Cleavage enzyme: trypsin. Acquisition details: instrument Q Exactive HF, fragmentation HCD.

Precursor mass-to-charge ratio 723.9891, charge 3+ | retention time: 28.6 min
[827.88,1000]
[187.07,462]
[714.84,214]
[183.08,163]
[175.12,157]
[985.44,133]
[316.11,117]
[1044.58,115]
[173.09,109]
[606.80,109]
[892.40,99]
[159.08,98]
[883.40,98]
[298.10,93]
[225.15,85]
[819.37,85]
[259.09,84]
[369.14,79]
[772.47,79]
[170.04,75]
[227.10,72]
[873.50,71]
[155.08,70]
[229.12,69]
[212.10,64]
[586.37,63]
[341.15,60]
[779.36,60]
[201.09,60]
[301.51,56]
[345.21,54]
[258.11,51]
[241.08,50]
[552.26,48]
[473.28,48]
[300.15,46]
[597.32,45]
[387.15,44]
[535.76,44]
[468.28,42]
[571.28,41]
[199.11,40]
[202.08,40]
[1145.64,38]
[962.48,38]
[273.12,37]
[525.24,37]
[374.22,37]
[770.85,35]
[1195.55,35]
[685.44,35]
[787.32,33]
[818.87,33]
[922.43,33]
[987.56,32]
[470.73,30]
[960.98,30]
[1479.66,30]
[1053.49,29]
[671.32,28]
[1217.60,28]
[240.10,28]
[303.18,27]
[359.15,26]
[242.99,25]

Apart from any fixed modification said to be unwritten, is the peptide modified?
None to report.

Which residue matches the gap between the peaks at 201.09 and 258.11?
The residue matching the gap of 57.02 is glycine (G), residue mass 57.02.

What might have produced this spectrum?
EAGEEPESEAAMAAAEEHRR
Confidence: 99%

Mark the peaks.
y15²⁺ at 827.88, int. GE at 187.07, y13²⁺ at 714.84, b2-H2O at 183.08, y1 at 175.12, y18²⁺ at 985.44, int. GEE at 316.11, a2 at 173.09, y11²⁺ at 606.80, y16²⁺ at 892.40, int. GE-CO at 159.08, y16-H2O²⁺ at 883.40, int. GEE-H2O at 298.10, y15-NH3²⁺ at 819.37, int. EE at 259.09, b4-H2O at 369.14, int. EP at 227.10, y14²⁺ at 779.36, b2 at 201.09, b3 at 258.11, int. EE-H2O at 241.08, y4 at 597.32, b4 at 387.15, y9²⁺ at 535.76, y3 at 468.28, y10²⁺ at 571.28, int. EP-CO at 199.11, y14-NH3²⁺ at 770.85, y9-NH3 at 1053.49, y12²⁺ at 671.32, b3-H2O at 240.10, a4 at 359.15

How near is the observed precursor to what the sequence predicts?
The calculated m/z equals 723.9870; accordingly, the error equals +2.9 ppm.